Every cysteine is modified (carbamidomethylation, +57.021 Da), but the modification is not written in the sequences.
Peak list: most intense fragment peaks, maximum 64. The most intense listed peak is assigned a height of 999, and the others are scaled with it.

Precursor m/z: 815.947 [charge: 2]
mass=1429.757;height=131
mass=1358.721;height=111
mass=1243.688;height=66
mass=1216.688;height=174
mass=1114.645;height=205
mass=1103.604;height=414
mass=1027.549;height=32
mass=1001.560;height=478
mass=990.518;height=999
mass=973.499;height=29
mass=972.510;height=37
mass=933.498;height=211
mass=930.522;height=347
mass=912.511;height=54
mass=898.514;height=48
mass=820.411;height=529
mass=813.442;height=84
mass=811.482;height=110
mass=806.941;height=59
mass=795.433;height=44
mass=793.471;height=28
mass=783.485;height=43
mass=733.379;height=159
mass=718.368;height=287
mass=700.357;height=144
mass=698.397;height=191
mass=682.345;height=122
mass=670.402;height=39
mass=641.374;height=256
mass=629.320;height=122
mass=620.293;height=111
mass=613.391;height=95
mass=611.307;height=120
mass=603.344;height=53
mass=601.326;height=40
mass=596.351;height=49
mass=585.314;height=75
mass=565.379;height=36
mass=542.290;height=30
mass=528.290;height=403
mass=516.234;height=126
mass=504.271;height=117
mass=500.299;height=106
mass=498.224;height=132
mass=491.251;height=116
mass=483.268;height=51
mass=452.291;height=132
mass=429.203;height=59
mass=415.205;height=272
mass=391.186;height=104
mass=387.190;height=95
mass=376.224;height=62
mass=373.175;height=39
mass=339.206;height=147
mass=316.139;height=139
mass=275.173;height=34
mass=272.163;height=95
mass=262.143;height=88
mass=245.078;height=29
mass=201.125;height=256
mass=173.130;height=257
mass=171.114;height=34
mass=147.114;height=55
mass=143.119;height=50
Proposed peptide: (ac)-ICVLLGISLEDTQK 99%
PTMs: acetylation on the N-terminus | Elemental formula: C71H123N17O24S | Monoisotopic mass: 1629.8648 Da | Intensity explained: 51% | Bonds covered: 12 of 13 | Protein: D-aminoacyl-tRNA deacylase 1 (DTD1, Q8TEA8) | Residues: 27-40 | Species: Homo sapiens | Measured neutral mass: 1629.879 Da | Order not shown by the fragments: I1-C2
Annotation: 147.114 [y1 +K] | 275.173 [y2 +Q] | 376.224 [y3 +T] | 491.251 [y4 +D] | 620.293 [y5 +E] | 733.379 [y6 +L] | 820.411 [y7 +S] | 933.498 [y8 +I] | 990.518 [y9 +G] | 1103.604 [y10 +L] | 1216.688 [y11 +L] | 316.139 [b2 +(ac)-IC] | 415.205 [b3 +V] | 528.290 [b4 +L] | 641.374 [b5 +L] | 698.397 [b6 +G] | 811.482 [b7 +I] | 898.514 [b8 +S] | 972.510 [y9-H2O] | 973.499 [y9-NH3] | 793.471 [b7-H2O] | 670.402 [a6] | 783.485 [a7] | 806.941 [parent-H2O²⁺] | 143.119 [internal LG-CO] | 171.114 [internal LG] | 245.078 [internal ED]
Probably co-isolated: SLADELALVDVLEDK [z=2] - 201.125 [b2] | 262.143 [y2] | 272.163 [b3] | 387.190 [b4] | 391.186 [y3] | 504.271 [y4] | 516.234 [b5] | 603.344 [y5] | 629.320 [b6] | 700.357 [b7] | 718.368 [y6] | 813.442 [b8] | 912.511 [b9] | 930.522 [y8] | 1001.560 [y9] | 1114.645 [y10] | 1243.688 [y11] | 1358.721 [y12] | 1429.757 [y13]

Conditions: Species sampled: Homo sapiens. MS2 fragmentation method: HCD.